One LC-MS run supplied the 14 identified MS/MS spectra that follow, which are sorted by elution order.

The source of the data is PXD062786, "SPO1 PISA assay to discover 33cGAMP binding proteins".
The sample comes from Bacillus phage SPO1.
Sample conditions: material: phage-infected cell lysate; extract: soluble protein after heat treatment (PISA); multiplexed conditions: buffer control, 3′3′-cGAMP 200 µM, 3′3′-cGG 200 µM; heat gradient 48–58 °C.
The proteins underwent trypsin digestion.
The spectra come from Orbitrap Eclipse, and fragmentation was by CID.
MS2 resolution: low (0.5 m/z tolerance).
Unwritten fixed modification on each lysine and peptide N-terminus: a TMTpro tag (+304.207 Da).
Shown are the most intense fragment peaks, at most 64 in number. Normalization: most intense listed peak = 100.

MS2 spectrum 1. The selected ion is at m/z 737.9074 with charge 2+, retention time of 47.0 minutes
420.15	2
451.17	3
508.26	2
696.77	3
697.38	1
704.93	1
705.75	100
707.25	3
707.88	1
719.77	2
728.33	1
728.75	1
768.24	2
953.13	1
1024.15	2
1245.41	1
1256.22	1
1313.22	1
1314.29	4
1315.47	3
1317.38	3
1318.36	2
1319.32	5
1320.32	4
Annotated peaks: y1 +K (451.17) | y2 +G (508.26) | b4 (707.25)
Potential peptides:
* GTEDM[+15.9949]IGK (high, 90%)
Molecular formula: C50[13C]14H109N11[15N]4O21S
Precursor mass error: +0.6 ppm
Stretches of unproven order: G1-D4, M5-I6

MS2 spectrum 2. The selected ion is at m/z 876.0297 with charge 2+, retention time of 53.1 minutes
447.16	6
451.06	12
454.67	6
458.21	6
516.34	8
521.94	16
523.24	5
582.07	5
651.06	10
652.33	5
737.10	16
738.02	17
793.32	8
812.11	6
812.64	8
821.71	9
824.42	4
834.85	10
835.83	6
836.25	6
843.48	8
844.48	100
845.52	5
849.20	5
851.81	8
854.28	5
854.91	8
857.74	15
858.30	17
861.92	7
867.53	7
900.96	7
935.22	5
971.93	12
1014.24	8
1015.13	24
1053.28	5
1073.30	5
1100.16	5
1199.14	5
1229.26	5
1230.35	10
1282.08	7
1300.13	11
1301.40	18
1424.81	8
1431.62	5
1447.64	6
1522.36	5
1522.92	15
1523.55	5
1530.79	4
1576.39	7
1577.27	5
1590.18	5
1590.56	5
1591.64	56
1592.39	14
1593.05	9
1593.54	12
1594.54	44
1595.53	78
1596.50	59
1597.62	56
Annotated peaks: y1 +K (451.06) | y2 +A (521.94) | y3 +E (651.06) | y6 +YAE (1014.24) | b1 +K (737.10) | b5 (1229.26)
Potential peptides:
* KYAEEAK (high, 90%)
Molecular formula: C61[13C]21H134N12[15N]6O22
Precursor mass error: +0.1 ppm
Stretches of unproven order: Y2-E4

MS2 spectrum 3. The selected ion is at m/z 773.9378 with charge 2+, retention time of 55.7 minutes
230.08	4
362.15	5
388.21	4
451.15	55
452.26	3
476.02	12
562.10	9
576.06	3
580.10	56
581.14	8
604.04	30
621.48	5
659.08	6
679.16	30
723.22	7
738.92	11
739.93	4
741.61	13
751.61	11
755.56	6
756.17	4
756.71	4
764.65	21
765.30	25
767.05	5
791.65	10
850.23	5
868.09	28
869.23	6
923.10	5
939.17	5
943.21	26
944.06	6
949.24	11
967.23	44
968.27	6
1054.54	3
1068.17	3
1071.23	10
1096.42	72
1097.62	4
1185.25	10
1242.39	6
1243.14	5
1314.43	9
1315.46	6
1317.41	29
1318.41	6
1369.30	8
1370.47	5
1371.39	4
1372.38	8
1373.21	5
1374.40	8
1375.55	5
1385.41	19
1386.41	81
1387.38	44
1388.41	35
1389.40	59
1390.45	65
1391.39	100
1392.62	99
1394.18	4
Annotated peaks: y1 +K (451.15) | y2 +E (580.10) | y3 +V (679.16) | y5 +YT (943.21) | y6 +Q (1071.23) | y7 +N (1185.25) | b1 +G (362.15) | b2 +N (476.02) | b3 +Q (604.04) | b4 +Y (767.05) | b5 +T (868.09) | b6 +V (967.23) | b7 +E (1096.42) | y2-H2O (562.10) | b5-H2O (850.23) | b6-H2O (949.24) | a3 (576.06) | a6 (939.17) | precursor-H2O(2+) (764.65) | y1+i (452.26) | y2+i (581.14) | b5+i (869.23) | y5+i (944.06) | b6+i (968.27) | b7+i (1097.62)
Potential peptides:
* GNQYTVEK (very high, 99%)
Molecular formula: C56[13C]14H113N13[15N]4O21
Precursor mass error: -2.4 ppm
Stretches of unproven order: none

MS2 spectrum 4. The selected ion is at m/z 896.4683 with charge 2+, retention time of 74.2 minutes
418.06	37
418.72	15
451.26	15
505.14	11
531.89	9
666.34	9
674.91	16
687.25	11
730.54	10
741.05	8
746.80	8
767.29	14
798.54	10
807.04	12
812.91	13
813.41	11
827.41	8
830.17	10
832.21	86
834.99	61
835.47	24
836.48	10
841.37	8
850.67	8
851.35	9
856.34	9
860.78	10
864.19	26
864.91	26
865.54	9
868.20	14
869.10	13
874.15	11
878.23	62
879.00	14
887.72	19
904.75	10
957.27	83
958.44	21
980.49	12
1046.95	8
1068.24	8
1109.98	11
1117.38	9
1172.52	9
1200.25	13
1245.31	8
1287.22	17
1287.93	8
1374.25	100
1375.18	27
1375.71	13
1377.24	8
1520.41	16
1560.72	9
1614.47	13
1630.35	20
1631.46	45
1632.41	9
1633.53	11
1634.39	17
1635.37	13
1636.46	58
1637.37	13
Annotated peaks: y5 (674.91) | y8 +PNA (957.27) | y10 +NE (1200.25) | y11 +S (1287.22) | y12 +S (1374.25) | b1 +L (418.06) | b2 +S (505.14) | b5 +SNE (834.99) | b8 +PNA (1117.38) | b9 +Q (1245.31) | b11 +QF (1520.41) | y9-H2O (1068.24) | a5 (807.04) | y8+i (958.44) | y12+i (1375.18)
Potential peptides:
* LSSNEPNAQQFPR (very high, 99%)
Molecular formula: C71[13C]7H123N21[15N]2O25
Precursor mass error: -0.9 ppm
Protein's organism: Bacillus phage
Stretches of unproven order: N4-E5, P6-A8, Q10-F11, P12-R13

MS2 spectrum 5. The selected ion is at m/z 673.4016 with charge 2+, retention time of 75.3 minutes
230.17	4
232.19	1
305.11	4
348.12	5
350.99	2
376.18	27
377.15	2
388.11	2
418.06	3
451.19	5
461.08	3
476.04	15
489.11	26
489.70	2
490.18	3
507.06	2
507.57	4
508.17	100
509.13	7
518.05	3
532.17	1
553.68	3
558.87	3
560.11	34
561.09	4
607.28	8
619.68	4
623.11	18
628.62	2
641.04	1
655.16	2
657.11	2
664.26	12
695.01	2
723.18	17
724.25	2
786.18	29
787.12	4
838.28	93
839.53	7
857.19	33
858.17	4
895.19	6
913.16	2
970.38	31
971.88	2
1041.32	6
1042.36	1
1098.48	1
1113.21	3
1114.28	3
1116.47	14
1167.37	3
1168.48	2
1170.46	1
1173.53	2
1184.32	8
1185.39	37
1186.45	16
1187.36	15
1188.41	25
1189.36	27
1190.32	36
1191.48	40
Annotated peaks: y1 +K (451.19) | y2 +G (508.17) | y3 +D (623.11) | y4 +Y (786.18) | y5 +A (857.19) | y6 +L (970.38) | b1 +A (376.18) | b2 +L (489.11) | b3 +A (560.11) | b4 +Y (723.18) | b5 +D (838.28) | b6 +G (895.19) | a1 (348.12) | a2 (461.08) | a3 (532.17) | precursor-H2O(2+) (664.26) | b1+i (377.15) | y2+i (509.13) | b3+i (561.09) | b4+i (724.25) | y4+i (787.12) | y5+i (858.17)
Potential peptides:
* ALAYDGK (very high, 99%)
Molecular formula: C49[13C]14H102N10[15N]4O17
Precursor mass error: -0.9 ppm
Stretches of unproven order: none

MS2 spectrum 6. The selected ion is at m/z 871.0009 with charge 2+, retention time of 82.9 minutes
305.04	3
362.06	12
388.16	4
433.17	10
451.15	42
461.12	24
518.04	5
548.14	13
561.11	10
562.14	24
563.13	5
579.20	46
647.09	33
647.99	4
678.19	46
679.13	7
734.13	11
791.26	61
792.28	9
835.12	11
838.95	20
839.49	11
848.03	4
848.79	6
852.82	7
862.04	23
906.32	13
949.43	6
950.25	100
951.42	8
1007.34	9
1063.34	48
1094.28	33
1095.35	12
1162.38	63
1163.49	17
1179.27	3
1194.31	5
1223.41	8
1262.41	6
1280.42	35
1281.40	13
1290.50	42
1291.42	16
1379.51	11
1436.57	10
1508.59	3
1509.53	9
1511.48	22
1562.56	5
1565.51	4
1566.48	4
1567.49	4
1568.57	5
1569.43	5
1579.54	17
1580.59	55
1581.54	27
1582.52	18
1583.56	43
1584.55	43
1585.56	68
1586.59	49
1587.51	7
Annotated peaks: y1 +K (451.15) | y2 +Q (579.20) | y3 +V (678.19) | y4 +I (791.26) | y5 +D (906.32) | y6 +T (1007.34) | y7 +S (1094.28) | y7(2+) (548.14) | y8 +E (1223.41) | y9 +G (1280.42) | y10 +V (1379.51) | b1 +G (362.06) | b2 +V (461.12) | b3 +G (518.04) | b4 +E (647.09) | b5 +S (734.13) | b6 +T (835.12) | b7 +D (950.25) | b8 +I (1063.34) | b9 +V (1162.38) | b10 +Q (1290.50) | y2-H2O (561.11) | y2-NH3 (562.14) | a2 or y1-H2O (433.17) | precursor-H2O(2+) (862.04) | y2-NH3+i (563.13) | b4+i (647.99) | y3+i (679.13) | y4+i (792.28) | b7+i (951.42) | y7+i (1095.35) | b9+i (1163.49) | y9+i (1281.40) | b10+i (1291.42)
Potential peptides:
* GVGESTDIVQK (very high, 99%)
Molecular formula: C63[13C]14H131N15[15N]4O25
Precursor mass error: -2.4 ppm
Stretches of unproven order: none

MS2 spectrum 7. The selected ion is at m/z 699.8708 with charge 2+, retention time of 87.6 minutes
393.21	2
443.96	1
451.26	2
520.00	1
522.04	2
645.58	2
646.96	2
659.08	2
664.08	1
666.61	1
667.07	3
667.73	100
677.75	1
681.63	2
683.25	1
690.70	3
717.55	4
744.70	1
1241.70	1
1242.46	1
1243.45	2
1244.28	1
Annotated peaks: precursor-H2O(2+) (690.70)
Potential peptides:
* NTPM[+15.9949]LEAFR (high, 90%)
Molecular formula: C55[13C]7H100N14[15N]2O18S
Precursor mass error: -1.9 ppm
Stretches of unproven order: N1-R9

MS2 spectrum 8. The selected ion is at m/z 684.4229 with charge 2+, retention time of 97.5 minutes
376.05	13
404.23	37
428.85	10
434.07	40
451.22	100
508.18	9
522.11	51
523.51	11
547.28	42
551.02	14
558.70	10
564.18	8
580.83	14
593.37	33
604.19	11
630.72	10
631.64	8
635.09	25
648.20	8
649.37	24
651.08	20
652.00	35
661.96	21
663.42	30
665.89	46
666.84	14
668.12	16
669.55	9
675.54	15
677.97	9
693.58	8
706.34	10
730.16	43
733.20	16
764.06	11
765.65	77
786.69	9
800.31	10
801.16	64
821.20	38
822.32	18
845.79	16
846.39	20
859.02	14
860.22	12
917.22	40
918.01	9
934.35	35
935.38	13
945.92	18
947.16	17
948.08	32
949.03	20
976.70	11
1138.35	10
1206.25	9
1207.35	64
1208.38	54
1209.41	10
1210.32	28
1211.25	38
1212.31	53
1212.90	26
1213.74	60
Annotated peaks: y1 +K (451.22) | y2 +A (522.11) | y3 +L (635.09) | y5 +GE (821.20) | y6 +I (934.35) | b1 +E (434.07) | b2 +I (547.28) | b3 +G (604.19) | b4 +E (733.20) | b5 +L (846.39) | b6 +A (917.22) | precursor-H2O(2+) (675.54) | y5+i (822.32) | y6+i (935.38)
Potential peptides:
* EIGELAK (very high, 98%)
Molecular formula: C49[13C]14H108N10[15N]4O18
Precursor mass error: -0.3 ppm
Stretches of unproven order: none

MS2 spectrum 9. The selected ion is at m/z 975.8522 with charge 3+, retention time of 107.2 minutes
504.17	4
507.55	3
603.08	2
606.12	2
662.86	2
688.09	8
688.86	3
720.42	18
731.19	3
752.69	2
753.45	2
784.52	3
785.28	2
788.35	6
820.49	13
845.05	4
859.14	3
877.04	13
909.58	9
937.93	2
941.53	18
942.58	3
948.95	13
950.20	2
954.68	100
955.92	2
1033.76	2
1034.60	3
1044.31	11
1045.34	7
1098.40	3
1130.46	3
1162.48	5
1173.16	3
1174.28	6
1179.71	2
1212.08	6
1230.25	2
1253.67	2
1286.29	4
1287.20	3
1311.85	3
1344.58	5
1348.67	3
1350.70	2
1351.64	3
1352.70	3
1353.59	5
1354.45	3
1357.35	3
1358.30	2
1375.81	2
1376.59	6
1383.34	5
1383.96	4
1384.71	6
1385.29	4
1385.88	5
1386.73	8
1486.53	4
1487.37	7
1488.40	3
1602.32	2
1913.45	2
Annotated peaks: y4 (504.17) | y5 +V (603.08) | y6 +Q (731.19) | y9 +GQQ (1044.31) | y13 (1486.53) | b6(2+) (662.86) | b7(2+) +D (720.42) | b9(2+) +EA (820.49) | b10(2+) +L (877.04) | b11(2+) +E (941.53) | b18(2+) (1311.85) | y17-NH3(2+) (948.95) | y9+i (1045.34)
Potential peptides:
* M[+15.9949]KEPTLDEALEGQQQVTVER (very high, 99%)
Molecular formula: C112[13C]14H211N29[15N]4O43S
Precursor mass error: -2.1 ppm
Stretches of unproven order: M1-L6, E8-A9, G12-Q14, T17-V18, E19-R20

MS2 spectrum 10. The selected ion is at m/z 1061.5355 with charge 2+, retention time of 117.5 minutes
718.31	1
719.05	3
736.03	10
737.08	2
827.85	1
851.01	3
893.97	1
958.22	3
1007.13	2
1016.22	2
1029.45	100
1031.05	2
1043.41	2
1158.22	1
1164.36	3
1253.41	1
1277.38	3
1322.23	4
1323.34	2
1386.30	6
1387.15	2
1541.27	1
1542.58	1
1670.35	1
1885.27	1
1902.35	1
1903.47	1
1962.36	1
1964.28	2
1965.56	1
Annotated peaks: y7 (736.03) | y8 +D (851.01) | y11 +LSL (1164.36) | y12 +I (1277.38) | b5 (958.22) | b9 (1386.30) | y7-NH3 (719.05) | b8-H2O (1253.41) | y7+i (737.08) | b9+i (1387.15)
Potential peptides:
* M[+15.9949]ETYILSLDQGTTSSR (high, 90%)
Molecular formula: C83[13C]7H149N21[15N]2O33S
Precursor mass error: -0.9 ppm
Stretches of unproven order: M1-Y4, L6-L8, Q10-R16

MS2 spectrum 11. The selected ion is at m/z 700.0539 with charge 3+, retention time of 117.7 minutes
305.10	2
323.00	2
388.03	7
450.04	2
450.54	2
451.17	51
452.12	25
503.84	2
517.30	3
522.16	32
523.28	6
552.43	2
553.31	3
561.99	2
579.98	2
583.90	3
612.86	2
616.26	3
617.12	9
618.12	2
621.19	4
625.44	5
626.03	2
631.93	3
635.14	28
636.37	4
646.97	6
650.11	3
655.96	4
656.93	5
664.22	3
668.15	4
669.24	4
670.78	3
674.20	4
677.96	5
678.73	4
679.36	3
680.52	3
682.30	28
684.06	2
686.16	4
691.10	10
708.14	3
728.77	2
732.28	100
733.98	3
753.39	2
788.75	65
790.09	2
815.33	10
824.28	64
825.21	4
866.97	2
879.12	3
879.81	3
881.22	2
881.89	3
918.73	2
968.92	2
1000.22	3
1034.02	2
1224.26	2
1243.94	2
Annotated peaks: y1 +K (451.17) | y2 +A (522.16) | y3 +L (635.14) | b2 +QE (561.99) | b3 +E (691.10) | b10(2+) (732.28) | b11(2+) +L (788.75) | b12(2+) +A (824.28) | b12-H2O(2+) (815.33) | y2+i (523.28)
Potential peptides:
* QEETETDLNVLAK (high, 90%)
Molecular formula: C78[13C]14H154N18[15N]4O32
Precursor mass error: -2.5 ppm
Stretches of unproven order: Q1-E2, T4-V10

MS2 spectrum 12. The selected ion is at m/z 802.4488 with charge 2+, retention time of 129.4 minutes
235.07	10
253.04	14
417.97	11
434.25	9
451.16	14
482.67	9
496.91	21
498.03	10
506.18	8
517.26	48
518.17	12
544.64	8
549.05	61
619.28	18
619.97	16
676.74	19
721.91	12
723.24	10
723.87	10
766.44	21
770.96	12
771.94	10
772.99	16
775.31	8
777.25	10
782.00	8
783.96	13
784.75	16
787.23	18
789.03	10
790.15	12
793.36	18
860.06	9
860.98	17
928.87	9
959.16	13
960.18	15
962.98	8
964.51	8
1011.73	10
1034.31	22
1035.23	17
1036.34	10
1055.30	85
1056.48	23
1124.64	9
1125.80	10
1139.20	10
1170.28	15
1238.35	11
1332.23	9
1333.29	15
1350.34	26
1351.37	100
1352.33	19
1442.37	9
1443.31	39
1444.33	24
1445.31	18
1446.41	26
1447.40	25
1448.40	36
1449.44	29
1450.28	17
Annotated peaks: y10 (1055.30) | b1 +E (434.25) | b2 +D (549.05) | precursor-H2O(2+) (793.36) | y10+i (1056.48)
Potential peptides:
* EDGSVNLSLLPR (high, 85%)
Molecular formula: C63[13C]7H119N17[15N]2O23
Precursor mass error: -4.4 ppm
Stretches of unproven order: G3-R12

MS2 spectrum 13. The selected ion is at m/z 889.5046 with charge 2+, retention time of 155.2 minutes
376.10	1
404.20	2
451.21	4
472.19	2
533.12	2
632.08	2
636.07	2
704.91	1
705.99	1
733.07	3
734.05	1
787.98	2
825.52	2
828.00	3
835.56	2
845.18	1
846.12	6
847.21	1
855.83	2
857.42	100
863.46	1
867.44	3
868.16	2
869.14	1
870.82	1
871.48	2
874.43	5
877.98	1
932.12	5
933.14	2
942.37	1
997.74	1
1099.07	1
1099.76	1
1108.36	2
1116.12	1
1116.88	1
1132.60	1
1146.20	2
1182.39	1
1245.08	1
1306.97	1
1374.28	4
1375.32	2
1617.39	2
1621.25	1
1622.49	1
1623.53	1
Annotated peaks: y4 (472.19) | y8 (932.12) | y12 (1374.28) | b2 +VE (533.12) | b3 +V (632.08) | b4 +T (733.07) | b5 +I (846.12) | b4+i (734.05) | b5+i (847.21) | y8+i (933.14) | y12+i (1375.32)
Potential peptides:
* VEVTIPM[+15.9949]TDLALR (high, 90%)
Molecular formula: C72[13C]7H137N17[15N]2O24S
Precursor mass error: -1.9 ppm
Stretches of unproven order: P6-D9, L10-R13

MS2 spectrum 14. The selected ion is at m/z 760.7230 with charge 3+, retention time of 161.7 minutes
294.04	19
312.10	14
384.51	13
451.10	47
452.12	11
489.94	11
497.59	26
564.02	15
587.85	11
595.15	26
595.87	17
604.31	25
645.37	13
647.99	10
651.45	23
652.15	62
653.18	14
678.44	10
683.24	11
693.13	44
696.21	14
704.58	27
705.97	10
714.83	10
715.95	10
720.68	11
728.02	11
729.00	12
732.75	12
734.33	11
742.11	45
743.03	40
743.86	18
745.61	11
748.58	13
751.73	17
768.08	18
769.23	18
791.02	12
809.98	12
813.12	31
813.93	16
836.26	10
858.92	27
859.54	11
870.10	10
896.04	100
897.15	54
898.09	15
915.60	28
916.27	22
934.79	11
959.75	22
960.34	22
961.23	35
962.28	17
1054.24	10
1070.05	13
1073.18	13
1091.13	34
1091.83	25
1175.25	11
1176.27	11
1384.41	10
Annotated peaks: y2 +HR (312.10) | y6 (742.11) | y7 +A (813.12) | y8 +F (960.34) | y9 +I (1073.18) | y10(2+) +T (587.85) | y12 +PL (1384.41) | y12(2+) (693.13) | b2 +AN (489.94) | b4 +YD (768.08) | b8(2+) (604.31) | b10(2+) +IF (734.33) | y2-H2O (294.04) | b8-H2O(2+) (595.15) | y15(2+) or b5 (896.04) | y7+i (813.93)
Potential peptides:
* ANYDQPLTIFASDIDHR (very high, 99%)
Molecular formula: C95[13C]7H155N25[15N]2O32
Precursor mass error: -1.5 ppm
Stretches of unproven order: A1-N2, Y3-D4, P6-L7, S12-D15, H16-R17